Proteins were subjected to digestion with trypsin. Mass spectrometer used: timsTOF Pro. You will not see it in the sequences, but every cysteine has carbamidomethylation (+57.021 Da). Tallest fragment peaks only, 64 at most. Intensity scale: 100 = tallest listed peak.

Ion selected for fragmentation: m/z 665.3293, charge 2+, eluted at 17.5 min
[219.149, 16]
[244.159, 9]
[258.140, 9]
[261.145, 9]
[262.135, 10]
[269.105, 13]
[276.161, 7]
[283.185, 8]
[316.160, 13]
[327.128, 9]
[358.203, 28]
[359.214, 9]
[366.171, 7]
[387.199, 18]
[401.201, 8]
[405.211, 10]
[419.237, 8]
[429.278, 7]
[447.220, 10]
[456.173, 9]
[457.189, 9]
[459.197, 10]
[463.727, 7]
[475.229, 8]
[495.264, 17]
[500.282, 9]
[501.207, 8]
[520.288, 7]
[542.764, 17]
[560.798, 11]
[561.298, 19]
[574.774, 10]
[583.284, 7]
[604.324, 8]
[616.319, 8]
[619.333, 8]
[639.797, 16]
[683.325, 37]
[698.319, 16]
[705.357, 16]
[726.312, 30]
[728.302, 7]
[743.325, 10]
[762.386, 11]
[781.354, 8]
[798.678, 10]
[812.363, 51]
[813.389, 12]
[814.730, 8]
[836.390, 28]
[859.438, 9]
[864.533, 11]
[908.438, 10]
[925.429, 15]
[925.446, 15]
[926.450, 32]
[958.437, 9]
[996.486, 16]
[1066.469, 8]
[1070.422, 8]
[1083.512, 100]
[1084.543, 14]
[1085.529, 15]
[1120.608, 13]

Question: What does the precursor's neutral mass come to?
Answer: The neutral mass is 1328.644 Da, from (m/z − 1.00728) × 2.

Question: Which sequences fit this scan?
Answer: {"FVSAIEGMHPNK": "99%"}

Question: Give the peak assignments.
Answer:
1083.512 y10
812.363 y7
683.325 y6
358.203 y3
387.199 b4-18
495.264 y4
219.149 a2
996.486 y9
925.446 y8
316.160 b3-18
405.211 b4
500.282 b5-18
258.140 internal-VSA
401.201 internal-SAIE
583.284 y11-17(2+)

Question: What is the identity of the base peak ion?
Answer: The ion y10 accounts for m/z 1083.512: the last 10 residues (SAIEGMHPNK), charge 1+.